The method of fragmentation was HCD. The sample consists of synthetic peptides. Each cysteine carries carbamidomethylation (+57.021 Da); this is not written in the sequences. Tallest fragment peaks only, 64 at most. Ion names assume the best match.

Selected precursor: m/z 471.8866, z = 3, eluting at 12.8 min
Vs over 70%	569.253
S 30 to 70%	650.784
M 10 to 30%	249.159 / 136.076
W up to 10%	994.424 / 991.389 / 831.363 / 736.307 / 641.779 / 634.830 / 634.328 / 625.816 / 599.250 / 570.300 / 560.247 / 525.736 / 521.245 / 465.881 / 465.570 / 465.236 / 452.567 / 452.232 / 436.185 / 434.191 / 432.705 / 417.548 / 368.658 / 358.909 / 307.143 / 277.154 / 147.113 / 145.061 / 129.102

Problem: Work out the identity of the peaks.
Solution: y1-H2O 129.102 | Y immonium 136.076 | internal SG 145.061 | y1 147.113 | a2 249.159 | b2 277.154 | y2 307.143 | y5 2+ 368.658 | y6 2+ 432.705 | y10 3+ 434.191 | y3 436.185 | prec-H2O 3+ 465.881 | y8 2+ 525.736 | y9-H2O 2+ 560.247 | y9 2+ 569.253 | y4 599.250 | y10-H2O 2+ 641.779 | y10 2+ 650.784 | y5 736.307

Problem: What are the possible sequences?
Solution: IYSGEKHYECK
Confidence: confident